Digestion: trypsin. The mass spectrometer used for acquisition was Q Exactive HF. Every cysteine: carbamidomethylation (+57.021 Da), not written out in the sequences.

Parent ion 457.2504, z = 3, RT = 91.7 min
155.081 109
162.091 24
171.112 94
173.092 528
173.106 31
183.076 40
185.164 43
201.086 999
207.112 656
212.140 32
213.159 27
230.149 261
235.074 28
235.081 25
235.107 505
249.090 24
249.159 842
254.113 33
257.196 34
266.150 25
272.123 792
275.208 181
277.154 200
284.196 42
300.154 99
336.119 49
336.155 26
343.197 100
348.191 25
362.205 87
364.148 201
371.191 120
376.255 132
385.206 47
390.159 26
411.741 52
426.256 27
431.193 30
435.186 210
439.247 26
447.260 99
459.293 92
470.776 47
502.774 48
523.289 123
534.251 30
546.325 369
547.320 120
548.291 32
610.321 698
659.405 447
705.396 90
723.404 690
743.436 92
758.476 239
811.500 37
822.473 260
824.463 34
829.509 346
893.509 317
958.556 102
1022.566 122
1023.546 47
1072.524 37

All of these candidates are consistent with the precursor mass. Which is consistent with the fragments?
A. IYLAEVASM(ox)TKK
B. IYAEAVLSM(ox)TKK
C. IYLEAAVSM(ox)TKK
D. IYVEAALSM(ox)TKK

The answer is B, IYAEAVLSM(ox)TKK. Number of matched b and y ions: 5 for A, 12 for B, 5 for C and 7 for D.

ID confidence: 0.99
Peak labels: 275.208 is y2 | 376.255 is y3 | 523.289 is y4 | 610.321 is y5 | 723.404 is y6 | 362.205 is y6++ | 822.473 is y7 | 411.741 is y7++ | 893.509 is y8 | 447.260 is y8++ | 277.154 is b2 | 348.191 is b3 | 257.196 is y2-H2O | 459.293 is y4-CH4SO | 546.325 is y5-CH4SO | 659.405 is y6-CH4SO | 705.396 is y6-H2O | 758.476 is y7-CH4SO | 829.509 is y8-CH4SO | 958.556 is y9-CH4SO | 502.774 is y9-H2O++ | 249.159 is a2 | 254.113 is int AEA-H2O | 272.123 is int AEA | 284.196 is int AVL | 300.154 is int EAV | 336.119 is int SM(ox)T | 364.148 is int YAE | 371.191 is int AEAV | 435.186 is int YAEA